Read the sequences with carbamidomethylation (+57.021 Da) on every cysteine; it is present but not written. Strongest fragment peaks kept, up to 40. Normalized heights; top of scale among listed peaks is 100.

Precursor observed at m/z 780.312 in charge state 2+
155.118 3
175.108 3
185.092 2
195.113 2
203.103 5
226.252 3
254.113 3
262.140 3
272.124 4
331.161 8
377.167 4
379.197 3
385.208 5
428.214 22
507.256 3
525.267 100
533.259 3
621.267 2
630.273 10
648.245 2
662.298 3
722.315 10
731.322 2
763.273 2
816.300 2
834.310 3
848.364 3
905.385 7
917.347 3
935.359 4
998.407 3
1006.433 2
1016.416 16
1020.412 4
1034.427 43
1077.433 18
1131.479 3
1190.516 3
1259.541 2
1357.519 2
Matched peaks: 262.140 (y2); 377.167 (y3); 533.259 (y5); 662.298 (y6); 848.364 (y8); 905.385 (y9); 1020.412 (y10); 1077.433 (y11); 1190.516 (y12); 1357.519 (y13); 203.103 (b2); 1259.541 (y13-H3PO4); 630.273 (y13-H3PO4 2+); 185.092 (b2-H2O); 272.124 (b3-H3PO4); 385.208 (b4-H3PO4); 175.108 (a2); 731.322 (prec-H3PO4 2+)
Match: TTS(+79.97)IGDGGEEGVDDK
Confidence in the match: 0.99
Could also be: n/a
PTMs: phosphorylation on S3 | Elemental formula: C58H95N16O32P | Monoisotopic mass: 1558.6036 Da | Neutral mass: 1558.609 Da | Order taken from the database: G8-E9, G11-V12, D14-K15
Further peaks fit a co-eluting peptide: DKSDSDDATVPPPSGA, charge 2, m/z 779.85; its peaks: 331.161 (b3); 428.214 (y5); 525.267 (y6); 648.245 (b6); 763.273 (b7); 834.310 (b8); 935.359 (b9); 1034.427 (b10); 1131.479 (b11)

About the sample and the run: In terms of species, the sample is from Arabidopsis thaliana. The sample: strain: Col-0; genotype: wild type; material: shoot; treatment: abscisic acid (ABA); dose: 50 µM; time: 90 min; extract: phosphopeptide enrichment (HAMMOC). Proteolysis was carried out with trypsin. Fragmentation was carried out by HCD, with Q Exactive as the instrument.